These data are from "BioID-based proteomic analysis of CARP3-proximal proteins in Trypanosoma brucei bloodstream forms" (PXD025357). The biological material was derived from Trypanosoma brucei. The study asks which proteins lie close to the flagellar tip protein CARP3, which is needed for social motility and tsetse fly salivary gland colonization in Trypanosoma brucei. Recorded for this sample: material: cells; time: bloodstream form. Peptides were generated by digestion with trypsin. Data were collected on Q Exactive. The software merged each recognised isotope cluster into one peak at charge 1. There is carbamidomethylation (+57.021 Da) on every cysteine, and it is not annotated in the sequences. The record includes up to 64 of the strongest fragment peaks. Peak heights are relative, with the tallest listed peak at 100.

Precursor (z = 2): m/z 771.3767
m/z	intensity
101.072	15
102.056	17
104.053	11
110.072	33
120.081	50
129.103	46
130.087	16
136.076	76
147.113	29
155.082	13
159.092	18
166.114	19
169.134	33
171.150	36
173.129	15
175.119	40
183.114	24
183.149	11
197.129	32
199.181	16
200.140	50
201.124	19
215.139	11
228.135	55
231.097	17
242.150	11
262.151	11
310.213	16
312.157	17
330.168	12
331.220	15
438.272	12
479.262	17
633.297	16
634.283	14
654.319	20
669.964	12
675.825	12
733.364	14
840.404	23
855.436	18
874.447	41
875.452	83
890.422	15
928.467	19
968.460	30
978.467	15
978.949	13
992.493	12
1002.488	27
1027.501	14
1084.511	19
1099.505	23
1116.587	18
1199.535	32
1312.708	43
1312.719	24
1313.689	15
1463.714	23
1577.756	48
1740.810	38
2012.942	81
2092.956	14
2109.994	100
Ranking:
1. LSEIMQWSQYTR [secure]
Modifications: none; Intensity explained: 21%; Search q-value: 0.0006; From protein: Cyclosome subunit 1, putative (Tb06.2N9.710, Q584X1); Observed mass: 1540.739 Da
Peaks accounted for:
ion	m/z
y1	175.119
y5	654.319
y6	840.404
y7	968.460
y8	1099.505
b2	201.124
b3	330.168
b2-H2O	183.114
b3-H2O	312.157
a2	173.129
Q immonium	101.072
E immonium	102.056
M immonium	104.053
Y immonium	136.076
W immonium	159.092